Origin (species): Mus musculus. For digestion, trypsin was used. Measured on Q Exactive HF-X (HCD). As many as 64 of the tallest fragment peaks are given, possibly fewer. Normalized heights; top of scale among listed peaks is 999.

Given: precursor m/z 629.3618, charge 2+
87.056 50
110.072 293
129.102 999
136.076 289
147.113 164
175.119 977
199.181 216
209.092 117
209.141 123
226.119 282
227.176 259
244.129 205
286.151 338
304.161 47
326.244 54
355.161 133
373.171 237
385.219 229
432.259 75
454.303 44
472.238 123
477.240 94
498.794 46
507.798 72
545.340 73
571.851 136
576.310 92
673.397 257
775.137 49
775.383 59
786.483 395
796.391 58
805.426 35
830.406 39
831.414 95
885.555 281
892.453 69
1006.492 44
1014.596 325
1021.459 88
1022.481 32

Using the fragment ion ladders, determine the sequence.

Precursor at m/z 629.3618 and 2+, hence neutral mass 1256.709 Da.

y ladder as read from the C-terminus, with water plus a proton (19.018) as the base:
y1 175.119: +156.101 = R
y2 304.161: +129.042 = E
y3 432.259: +128.098 = K
y4 545.340: +113.081 = L/I
y5 673.397: +128.057 = Q
y6 786.483: +113.086 = L/I
y7 885.555: +99.072 = V
y8 1014.596: +129.041 = E
Mass difference, last y ion to MH+: 243.12 = a gap, perhaps D + K, or G + W, or R + S

b ions, from the N-terminus, starting at a proton (1.007):
b2 244.129: +243.122 = a gap, perhaps D + K, or R + S
b3 373.171: +129.042 = E
b4 472.238: +99.067 = V

Result: <gap 243.122>EVLQLKER, incomplete where a mass is shown. Read L as L or I.

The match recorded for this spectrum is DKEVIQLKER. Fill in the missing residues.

- DK: calculated 243.122, observed 243.122
Whole peptide: calculated 1256.709 Da, measured 1256.709.

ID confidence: very strong
Marked peaks: 175.12: y1 | 304.16: y2 | 432.26: y3 | 545.34: y4 | 673.40: y5 | 786.48: y6 | 885.56: y7 | 1014.60: y8 | 507.80: y8++ | 571.85: y9++ | 244.13: b2 | 373.17: b3 | 472.24: b4 | 286.15: y2-H2O | 498.79: y8-H2O++ | 226.12: b2-H2O | 355.16: b3-H2O | 454.30: int VIQL